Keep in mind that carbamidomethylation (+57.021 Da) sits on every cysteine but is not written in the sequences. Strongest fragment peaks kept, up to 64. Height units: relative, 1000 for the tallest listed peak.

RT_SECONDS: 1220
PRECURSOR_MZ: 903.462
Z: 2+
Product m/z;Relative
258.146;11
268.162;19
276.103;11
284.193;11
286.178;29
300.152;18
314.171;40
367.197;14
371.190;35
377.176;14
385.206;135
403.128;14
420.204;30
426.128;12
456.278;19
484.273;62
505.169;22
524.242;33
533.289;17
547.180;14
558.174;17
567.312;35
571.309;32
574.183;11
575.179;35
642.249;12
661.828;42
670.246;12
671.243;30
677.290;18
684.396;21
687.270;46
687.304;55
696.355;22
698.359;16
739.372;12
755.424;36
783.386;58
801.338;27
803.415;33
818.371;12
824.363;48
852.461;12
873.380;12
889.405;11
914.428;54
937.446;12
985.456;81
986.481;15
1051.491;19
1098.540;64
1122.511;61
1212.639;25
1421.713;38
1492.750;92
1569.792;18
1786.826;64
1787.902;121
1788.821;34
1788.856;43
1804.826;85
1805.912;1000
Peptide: EAIAVSLANIHYFSDR (firm, 99%)
Modified residues: none | Molecular formula: C81H124N22O25 | Calculated mass: 1804.9108 Da | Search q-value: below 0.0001 | Source protein: Histidinol dehydrogenase (Amuc_1714, B2UMH6) | Residues: 84-99 | Protein's organism: Akkermansia muciniphila | Observed mass: 1804.909 Da
Fragment assignments: 377.176 -> y3, 524.242 -> y4, 687.304 -> y5, 824.363 -> y6, 937.446 -> y7, 1051.491 -> y8, 1122.511 -> y9, 661.828 -> y11++, 1421.713 -> y12, 1492.750 -> y13, 803.415 -> y14++, 314.171 -> b3, 385.206 -> b4, 484.273 -> b5, 571.309 -> b6, 684.396 -> b7, 755.424 -> b8, 367.197 -> b4-H2O, 286.178 -> a3, 456.278 -> a5, 1805.912 -> parent, 258.146 -> internal-AVS, 284.193 -> internal-IAV

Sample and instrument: Sampled organism(s): Akkermansia muciniphila ATCC BAA-835. Experimental condition: strain: ATCC BAA-835; treatment: monoculture; medium: BHI base medium; material: cell pellet; time: 24 h. Proteins were cut into peptides with trypsin. Mass spectrometer: timsTOF Pro.